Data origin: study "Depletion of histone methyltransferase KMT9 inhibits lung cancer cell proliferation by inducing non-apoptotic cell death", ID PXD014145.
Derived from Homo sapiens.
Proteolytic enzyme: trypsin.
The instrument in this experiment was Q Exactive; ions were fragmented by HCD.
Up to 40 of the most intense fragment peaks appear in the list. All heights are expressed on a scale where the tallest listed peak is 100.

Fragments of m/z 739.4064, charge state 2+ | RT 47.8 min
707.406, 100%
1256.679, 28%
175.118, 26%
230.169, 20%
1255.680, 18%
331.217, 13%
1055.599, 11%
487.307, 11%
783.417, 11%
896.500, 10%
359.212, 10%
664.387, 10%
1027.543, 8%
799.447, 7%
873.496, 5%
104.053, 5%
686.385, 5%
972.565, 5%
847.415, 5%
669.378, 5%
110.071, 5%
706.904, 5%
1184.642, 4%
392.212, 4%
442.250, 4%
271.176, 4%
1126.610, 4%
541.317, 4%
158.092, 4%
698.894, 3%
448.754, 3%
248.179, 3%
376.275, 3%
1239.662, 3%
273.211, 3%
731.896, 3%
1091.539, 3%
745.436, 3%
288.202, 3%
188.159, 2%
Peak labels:
y1	175.118
y2	288.202
y6	745.436
y7	873.496
y8	972.565
b1	359.212
b5	847.415
b7	1091.539
y1-NH3	158.092
y2-NH3	271.176
y9-CH4SO	1055.599
b2-CH4SO	442.250
b3-CH4SO	541.317
b4-CH4SO	669.378
b5-CH4SO	783.417
b6-CH4SO	896.500
b7-CH4SO	1027.543
b8-CH4SO	1126.610
a1	331.217
p-CH4SO++	707.406
imm(M)	104.053
intact tag	230.169
Sequence: (+229.16)-EM(+15.99)VQNLMVLR
Confidence in the match: near certain, 99%
Calculated mass: 1476.7995 Da; Precursor mass error: -0.9 ppm; Bonds covered: 8 of 9; Protein match: Glucose-6-phosphate 1-dehydrogenase (G6PD, P11413); Residues: 206-215; Protein's organism: Homo sapiens; Measured neutral mass: 1476.798 Da; Order not fixed by the main ion series: L6-M7